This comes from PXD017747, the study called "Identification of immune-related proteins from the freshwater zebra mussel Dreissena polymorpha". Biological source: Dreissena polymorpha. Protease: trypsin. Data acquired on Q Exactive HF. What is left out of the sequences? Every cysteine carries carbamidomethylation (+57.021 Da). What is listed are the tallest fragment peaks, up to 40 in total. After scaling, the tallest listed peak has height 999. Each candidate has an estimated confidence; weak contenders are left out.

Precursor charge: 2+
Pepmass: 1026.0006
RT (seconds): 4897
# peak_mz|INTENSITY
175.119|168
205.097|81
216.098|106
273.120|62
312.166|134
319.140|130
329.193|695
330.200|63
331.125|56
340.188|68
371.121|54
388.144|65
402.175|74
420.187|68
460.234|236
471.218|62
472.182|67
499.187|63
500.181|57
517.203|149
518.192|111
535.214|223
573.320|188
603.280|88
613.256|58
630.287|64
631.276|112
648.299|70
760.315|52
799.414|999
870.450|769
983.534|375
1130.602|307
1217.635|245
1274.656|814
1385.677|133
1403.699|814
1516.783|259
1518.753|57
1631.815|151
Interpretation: FGNTDIEGSFIAPELMPGR
Conf.: 99%
Modifications: none; Monoisotopic mass: 2049.9830 Da; Matched intensity: 93%; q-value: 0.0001; Source protein: Carboxypeptidase regulatory-like domain-containing protein (DPMN_005284, A0A9D4MSY7); Position in protein: 706-724; Neutral mass: 2049.987 Da; Order not fixed by the main ion series: F1-G2, P13-E14, P17-G18
Peaks accounted for: 175.119 -> y1, 329.193 -> y3, 460.234 -> y4, 573.320 -> y5, 799.414 -> y7, 870.450 -> y8, 983.534 -> y9, 1130.602 -> y10, 1217.635 -> y11, 1274.656 -> y12, 1403.699 -> y13, 1516.783 -> y14, 1631.815 -> y15, 205.097 -> b2, 319.140 -> b3, 420.187 -> b4, 535.214 -> b5, 648.299 -> b6, 312.166 -> y3-NH3, 1385.677 -> y13-H2O, 402.175 -> b4-H2O, 517.203 -> b5-H2O, 518.192 -> b5-NH3, 630.287 -> b6-H2O, 631.276 -> b6-NH3, 760.315 -> b7-NH3, 216.098 -> int(NT), 273.120 -> int(GNT), 331.125 -> int(NTD), 340.188 -> int(PEL), 388.144 -> int(GNTD)